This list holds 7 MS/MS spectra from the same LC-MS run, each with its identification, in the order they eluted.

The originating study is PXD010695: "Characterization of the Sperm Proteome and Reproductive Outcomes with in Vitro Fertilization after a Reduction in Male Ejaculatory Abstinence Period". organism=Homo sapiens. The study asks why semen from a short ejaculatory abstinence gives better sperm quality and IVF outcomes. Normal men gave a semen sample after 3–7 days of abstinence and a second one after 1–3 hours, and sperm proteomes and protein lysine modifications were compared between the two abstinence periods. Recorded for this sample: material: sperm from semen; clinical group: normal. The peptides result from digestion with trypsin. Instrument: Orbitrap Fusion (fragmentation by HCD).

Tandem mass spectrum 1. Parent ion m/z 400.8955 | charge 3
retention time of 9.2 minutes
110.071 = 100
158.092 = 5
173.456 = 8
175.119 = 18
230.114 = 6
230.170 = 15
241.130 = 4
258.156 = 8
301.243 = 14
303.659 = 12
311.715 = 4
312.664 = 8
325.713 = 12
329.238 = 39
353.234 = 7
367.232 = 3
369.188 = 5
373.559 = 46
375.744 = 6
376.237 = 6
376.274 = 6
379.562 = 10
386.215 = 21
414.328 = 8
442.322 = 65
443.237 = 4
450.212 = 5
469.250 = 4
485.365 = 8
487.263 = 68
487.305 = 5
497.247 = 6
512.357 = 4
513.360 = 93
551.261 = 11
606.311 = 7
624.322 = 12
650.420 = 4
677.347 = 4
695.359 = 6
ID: (+229.16)-VIAHTQM(+15.99)R - 99%
Explained intensity: 79%; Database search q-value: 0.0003
Fragment assignments: 110.071 -> Imm-H | 513.360 -> b3 | 487.263 -> y4-64 | 442.322 -> b2 | 329.238 -> b1 | 386.215 -> y3-64 | 175.119 -> y1 | 230.170 -> whole tag | 301.243 -> a1 | 325.713 -> b4^2 | 624.322 -> y5-64 | 551.261 -> y4 | 379.562 -> prec-64^3 | 414.328 -> a2 | 485.365 -> a3 | 258.156 -> y2-64 | 230.114 -> y5^3 | 376.237 -> b5^2 | 695.359 -> y6-64 | 450.212 -> y3 | 158.092 -> y1-17 | 650.420 -> b4 | 367.232 -> b5-18^2

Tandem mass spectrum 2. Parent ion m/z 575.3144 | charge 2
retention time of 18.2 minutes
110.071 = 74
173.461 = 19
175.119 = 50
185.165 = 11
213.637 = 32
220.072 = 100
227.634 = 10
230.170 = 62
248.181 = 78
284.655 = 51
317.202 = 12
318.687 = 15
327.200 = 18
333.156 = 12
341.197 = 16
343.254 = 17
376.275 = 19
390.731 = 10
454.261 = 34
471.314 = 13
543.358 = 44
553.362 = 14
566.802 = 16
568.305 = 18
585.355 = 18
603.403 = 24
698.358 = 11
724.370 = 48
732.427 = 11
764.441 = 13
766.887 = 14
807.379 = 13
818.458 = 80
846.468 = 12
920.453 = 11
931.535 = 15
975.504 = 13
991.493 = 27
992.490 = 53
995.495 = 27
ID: (+229.16)-LQNFNER - 90%
Explained intensity: 20%; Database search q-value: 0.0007
Fragment assignments: 230.170 -> whole tag | 175.119 -> y1 | 585.355 -> b3 | 343.254 -> b1 | 566.802 -> prec-17^2 | 807.379 -> y6 | 471.314 -> b2 | 975.504 -> b6 | 846.468 -> b5 | 732.427 -> b4

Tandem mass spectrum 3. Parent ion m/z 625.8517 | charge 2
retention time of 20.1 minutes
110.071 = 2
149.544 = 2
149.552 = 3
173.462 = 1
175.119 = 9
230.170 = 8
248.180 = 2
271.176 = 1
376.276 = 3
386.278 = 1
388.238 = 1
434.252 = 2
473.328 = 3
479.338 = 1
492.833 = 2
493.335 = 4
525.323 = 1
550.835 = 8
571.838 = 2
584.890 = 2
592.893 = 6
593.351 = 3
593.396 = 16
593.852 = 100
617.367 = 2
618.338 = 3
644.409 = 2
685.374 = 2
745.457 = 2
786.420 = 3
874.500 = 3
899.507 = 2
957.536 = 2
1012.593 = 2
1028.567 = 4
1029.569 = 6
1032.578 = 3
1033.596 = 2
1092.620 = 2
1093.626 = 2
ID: (+229.16)-M(+15.99)ETAATLLR - 90%
Explained intensity: 60%; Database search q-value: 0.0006
Fragment assignments: 593.852 -> prec-64^2 | 175.119 -> y1 | 230.170 -> whole tag | 786.420 -> b6-64 | 874.500 -> y8 | 899.507 -> b7-64 | 644.409 -> y6 | 745.457 -> y7 | 685.374 -> b5-64 | 1012.593 -> b8-64 | 271.176 -> y2-17

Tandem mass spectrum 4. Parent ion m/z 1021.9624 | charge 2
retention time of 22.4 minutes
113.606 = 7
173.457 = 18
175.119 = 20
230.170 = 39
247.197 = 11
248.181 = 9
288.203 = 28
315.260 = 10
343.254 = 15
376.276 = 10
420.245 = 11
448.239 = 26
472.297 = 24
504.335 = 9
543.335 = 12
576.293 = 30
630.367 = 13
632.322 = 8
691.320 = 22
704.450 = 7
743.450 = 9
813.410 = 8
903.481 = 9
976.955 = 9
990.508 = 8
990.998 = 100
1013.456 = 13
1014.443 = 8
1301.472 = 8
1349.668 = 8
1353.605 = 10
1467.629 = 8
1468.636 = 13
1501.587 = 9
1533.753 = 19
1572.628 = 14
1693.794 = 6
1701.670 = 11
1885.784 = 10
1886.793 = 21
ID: (+229.16)-LEASLC(+57.02)SC(+57.02)SDDC(+57.02)LQR - 99%
Explained intensity: 39%; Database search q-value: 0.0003
Fragment assignments: 230.170 -> whole tag | 576.293 -> y4 | 472.297 -> b2 | 691.320 -> y5 | 175.119 -> y1 | 343.254 -> b1 | 1013.456 -> prec-17^2 | 630.367 -> b4 | 1468.636 -> b11+i | 543.335 -> b3 | 315.260 -> a1 | 743.450 -> b5 | 903.481 -> b6 | 990.508 -> b7 | 1467.629 -> b11

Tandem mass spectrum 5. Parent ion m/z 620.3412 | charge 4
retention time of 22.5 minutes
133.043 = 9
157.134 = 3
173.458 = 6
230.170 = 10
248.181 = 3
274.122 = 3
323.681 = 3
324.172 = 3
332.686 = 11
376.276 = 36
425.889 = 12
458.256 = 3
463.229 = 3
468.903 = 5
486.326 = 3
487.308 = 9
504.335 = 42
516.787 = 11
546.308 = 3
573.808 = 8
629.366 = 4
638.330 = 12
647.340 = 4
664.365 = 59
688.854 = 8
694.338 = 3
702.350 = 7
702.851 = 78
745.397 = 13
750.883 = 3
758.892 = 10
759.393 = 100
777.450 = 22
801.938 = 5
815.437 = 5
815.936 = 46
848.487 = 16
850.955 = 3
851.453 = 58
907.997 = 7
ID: (+229.16)-NNC(+57.02)GK(+229.16)NEELIALC(+57.02)QK(+229.16) - 99%
Explained intensity: 86%; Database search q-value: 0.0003
Fragment assignments: 759.393 -> b9^2 | 702.851 -> b8^2 | 664.365 -> y3 | 851.453 -> b11^2 | 815.936 -> b10^2 | 504.335 -> y2 | 376.276 -> y1 | 777.450 -> y4 | 848.487 -> y5 | 638.330 -> b7^2 | 516.787 -> b5^2 | 332.686 -> y3^2 | 230.170 -> whole tag | 487.308 -> y2-17 | 133.043 -> Imm-C(cam) | 573.808 -> b6^2 | 907.997 -> b12^2 | 647.340 -> y3-17 | 324.172 -> y3-17^2 | 694.338 -> b8-17^2 | 750.883 -> b9-17^2 | 274.122 -> int LC(+57.02) | 458.256 -> b2 | 486.326 -> y2-18

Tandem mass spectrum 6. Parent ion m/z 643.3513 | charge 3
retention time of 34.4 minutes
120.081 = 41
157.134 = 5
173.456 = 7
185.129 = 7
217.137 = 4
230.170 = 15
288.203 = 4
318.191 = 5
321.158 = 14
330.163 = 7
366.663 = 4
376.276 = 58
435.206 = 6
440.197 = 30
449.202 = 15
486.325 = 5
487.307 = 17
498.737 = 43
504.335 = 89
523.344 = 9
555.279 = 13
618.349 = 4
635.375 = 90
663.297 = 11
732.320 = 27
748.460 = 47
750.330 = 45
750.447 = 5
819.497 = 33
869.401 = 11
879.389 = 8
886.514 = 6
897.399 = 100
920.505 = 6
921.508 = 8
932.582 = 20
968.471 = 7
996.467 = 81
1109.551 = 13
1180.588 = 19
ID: (+229.16)-ESGC(+57.02)SFVLALMQK(+229.16) - 99%
Explained intensity: 81%; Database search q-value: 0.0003
Fragment assignments: 897.399 -> b6 | 635.375 -> y3 | 504.335 -> y2 | 996.467 -> b7 | 376.276 -> y1 | 748.460 -> y4 | 750.330 -> b5 | 120.081 -> Imm-F | 819.497 -> y5 | 732.320 -> b5-18 | 932.582 -> y6 | 1180.588 -> b9 | 487.307 -> y2-17 | 230.170 -> whole tag | 1109.551 -> b8 | 663.297 -> b4 | 869.401 -> a6 | 879.389 -> b6-18 | 968.471 -> a7 | 185.129 -> int LA | 318.191 -> y3^2 | 157.134 -> int LA-28 | 486.325 -> y2-18 | 618.349 -> y3-17

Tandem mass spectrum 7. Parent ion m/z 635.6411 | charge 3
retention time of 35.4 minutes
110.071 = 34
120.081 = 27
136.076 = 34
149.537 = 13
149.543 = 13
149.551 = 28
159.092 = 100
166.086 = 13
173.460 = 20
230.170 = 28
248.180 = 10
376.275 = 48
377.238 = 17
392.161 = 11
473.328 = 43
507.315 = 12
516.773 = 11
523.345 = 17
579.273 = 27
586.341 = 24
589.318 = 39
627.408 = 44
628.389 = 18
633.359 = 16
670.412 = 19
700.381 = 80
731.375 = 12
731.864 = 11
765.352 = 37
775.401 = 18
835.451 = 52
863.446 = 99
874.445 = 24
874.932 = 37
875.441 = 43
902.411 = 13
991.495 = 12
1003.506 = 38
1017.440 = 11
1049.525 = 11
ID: (+229.16)-FPDWLDHWMLC(+57.02)R - 99%
Explained intensity: 33%; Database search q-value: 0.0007
Fragment assignments: 159.092 -> Imm-W | 589.318 -> b3 | 1003.506 -> b6 | 765.352 -> y5 | 110.071 -> Imm-H | 230.170 -> whole tag | 120.081 -> Imm-F | 579.273 -> y4 | 775.401 -> b4 | 377.238 -> b1 | 902.411 -> y6 | 1017.440 -> y7